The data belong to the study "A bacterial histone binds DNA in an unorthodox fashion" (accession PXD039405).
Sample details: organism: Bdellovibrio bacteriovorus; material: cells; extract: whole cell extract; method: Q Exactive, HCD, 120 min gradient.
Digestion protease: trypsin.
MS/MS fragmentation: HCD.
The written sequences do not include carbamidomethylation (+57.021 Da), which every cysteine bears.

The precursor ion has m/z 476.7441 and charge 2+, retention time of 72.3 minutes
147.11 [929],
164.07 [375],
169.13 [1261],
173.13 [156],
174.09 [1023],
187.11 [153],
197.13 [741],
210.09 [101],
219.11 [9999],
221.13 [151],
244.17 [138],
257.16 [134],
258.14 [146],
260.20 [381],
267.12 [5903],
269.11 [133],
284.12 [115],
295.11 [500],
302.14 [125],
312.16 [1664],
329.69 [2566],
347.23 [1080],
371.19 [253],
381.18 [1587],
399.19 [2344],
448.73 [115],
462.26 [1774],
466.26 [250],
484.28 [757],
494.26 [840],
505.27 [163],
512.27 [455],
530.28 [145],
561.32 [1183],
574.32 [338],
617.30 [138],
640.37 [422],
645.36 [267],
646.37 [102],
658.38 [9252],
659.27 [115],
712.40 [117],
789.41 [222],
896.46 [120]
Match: YMPVDSIK
Match probability: 99%
Lower-ranked matches: none close
PTMs: none
Calculated monoisotopic mass: 951.4736 Da
Error: +0.1 ppm
Backbone bonds with an ion: 7 of 7
Taxon: Bdellovibrio bacteriovorus
Measured neutral mass: 951.474 Da
Order taken from the database: none
Peak labels:
y1	147.11
y2	260.20
y3	347.23
y4	462.26
y5	561.32
y6	658.38
y6^2	329.69
y7	789.41
b2	295.11
y6-H2O	640.37
a2	267.12
PV-CO internal	169.13
PV internal	197.13
VDS-H2O internal	284.12
VDS internal	302.14
PVD internal	312.16
PVDS internal	399.19
PVDSI internal	512.27